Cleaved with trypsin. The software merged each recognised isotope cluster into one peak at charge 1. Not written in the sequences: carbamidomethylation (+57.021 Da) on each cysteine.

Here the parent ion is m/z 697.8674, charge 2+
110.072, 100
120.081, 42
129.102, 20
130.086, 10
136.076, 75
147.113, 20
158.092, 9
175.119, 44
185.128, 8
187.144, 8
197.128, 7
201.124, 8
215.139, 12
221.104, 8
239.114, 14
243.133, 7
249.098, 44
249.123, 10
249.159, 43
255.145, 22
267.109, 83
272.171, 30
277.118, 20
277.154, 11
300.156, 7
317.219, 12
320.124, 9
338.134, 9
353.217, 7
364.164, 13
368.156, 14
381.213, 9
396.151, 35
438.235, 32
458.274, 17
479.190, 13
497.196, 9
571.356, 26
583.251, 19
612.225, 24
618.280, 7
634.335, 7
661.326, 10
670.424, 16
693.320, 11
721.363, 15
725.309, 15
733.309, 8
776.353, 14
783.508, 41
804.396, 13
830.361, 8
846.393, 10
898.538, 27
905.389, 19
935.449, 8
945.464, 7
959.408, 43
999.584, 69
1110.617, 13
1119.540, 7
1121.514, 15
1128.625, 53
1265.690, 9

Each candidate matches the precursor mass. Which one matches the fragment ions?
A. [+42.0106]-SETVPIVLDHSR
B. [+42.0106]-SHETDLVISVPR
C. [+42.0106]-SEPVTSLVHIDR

B, i.e. [+42.0106]-SHETDLVISVPR.

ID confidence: almost certain
What each peak is:
immonium H 110.072
y1-NH3 158.092
y1 175.119
internal VP 197.128
internal IS 201.124
a2 239.114
b2-H2O 249.098
y2-NH3 255.145
b2 267.109
y2 272.171
a3 368.156
b3 396.151
y4 458.274
b4-H2O 479.190
b4 497.196
y5 571.356
b5 612.225
y6 670.424
b6 725.309
y7 783.508
y8 898.538
y9 999.584
y10-H2O 1110.617
y10 1128.625
y11 1265.690